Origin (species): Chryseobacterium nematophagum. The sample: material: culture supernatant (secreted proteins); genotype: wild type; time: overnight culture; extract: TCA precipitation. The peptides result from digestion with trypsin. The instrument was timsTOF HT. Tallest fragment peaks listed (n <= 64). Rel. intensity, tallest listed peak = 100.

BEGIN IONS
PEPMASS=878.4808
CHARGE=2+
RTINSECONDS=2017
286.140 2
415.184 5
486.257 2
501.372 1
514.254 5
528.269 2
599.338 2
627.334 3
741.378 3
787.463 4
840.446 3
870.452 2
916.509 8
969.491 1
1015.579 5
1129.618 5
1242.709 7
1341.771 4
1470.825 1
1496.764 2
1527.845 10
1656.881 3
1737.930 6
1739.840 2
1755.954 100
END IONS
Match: VEGQ[Deamidated]VINVEGNDKILK
Assignment confidence: firm
Elemental formula: C76H130N20O27
Theoretical neutral mass: 1754.9414 Da
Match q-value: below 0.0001
Precursor neutral mass: 1754.947 Da
Peak identities: 286.140 -> b3, 415.184 -> b4, 486.257 -> a5, 501.372 -> y4, 514.254 -> b5, 599.338 -> a6, 627.334 -> b6, 741.378 -> b7, 787.463 -> y7, 840.446 -> b8, 916.509 -> y8, 969.491 -> b9, 1015.579 -> y9, 1129.618 -> y10, 1242.709 -> y11, 1341.771 -> y12, 1470.825 -> y13, 1496.764 -> b14, 1527.845 -> y14, 1656.881 -> y15, 1755.954 -> prec